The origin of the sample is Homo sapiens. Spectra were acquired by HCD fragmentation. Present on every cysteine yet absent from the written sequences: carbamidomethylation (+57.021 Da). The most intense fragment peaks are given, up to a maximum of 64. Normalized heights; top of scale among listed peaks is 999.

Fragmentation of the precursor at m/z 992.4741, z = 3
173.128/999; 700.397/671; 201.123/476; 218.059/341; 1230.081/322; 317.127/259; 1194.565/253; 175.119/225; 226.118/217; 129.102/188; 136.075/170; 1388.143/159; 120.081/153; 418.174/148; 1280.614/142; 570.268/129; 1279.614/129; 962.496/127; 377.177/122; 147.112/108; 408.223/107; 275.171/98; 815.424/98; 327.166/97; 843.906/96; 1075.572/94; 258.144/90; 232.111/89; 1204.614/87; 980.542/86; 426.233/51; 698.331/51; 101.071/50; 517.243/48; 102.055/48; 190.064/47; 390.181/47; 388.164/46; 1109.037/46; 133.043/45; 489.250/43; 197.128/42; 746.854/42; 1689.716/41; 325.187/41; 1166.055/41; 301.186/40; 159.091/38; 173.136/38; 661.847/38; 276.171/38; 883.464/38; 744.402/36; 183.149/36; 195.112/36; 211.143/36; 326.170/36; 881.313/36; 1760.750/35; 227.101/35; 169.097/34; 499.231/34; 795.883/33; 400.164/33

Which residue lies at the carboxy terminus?
Arginine, R.

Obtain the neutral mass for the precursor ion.
First m/z − 1.00728, then × 3: 2974.400 Da.

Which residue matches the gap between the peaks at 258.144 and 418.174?
The match is cysteine (C) with carbamidomethylation: gap 160.030, residue mass 160.031.

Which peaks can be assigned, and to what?
  175.119 y1 +R
  377.177 y3 +SD
  700.397 y6 +PII
  815.424 y7 +D
  962.496 y8 +F
  1075.572 y9 +L
  1204.614 y10 +E
  1166.055 y19^2
  1194.565 y20^2 +G
  1230.081 y21^2 +A
  1279.614 y22^2 +V
  1388.143 y24^2 +GC
  201.123 b2 +TV
  258.144 b3 +G
  418.174 b4 +C
  517.243 b5 +V
  400.164 b4-18
  499.231 b5-18
  570.268 b6-18
  173.128 a2
  390.181 a4
  489.250 a5
  183.149 int(PI-28)
  190.064 int(GC-28)
  211.143 int(PI)
  218.059 int(GC)
  276.171 int(FK)
  317.127 int(VGC)
  326.170 int(DPI)
  388.164 int(GCVA)
  102.055 imm. E
  120.081 imm. F
  133.043 imm. C(cam)
  136.075 imm. Y

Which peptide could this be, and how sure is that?
TVGCVAGDEESYEVFKELFDPIISDR
Probability correct: 99%
Alternatives: none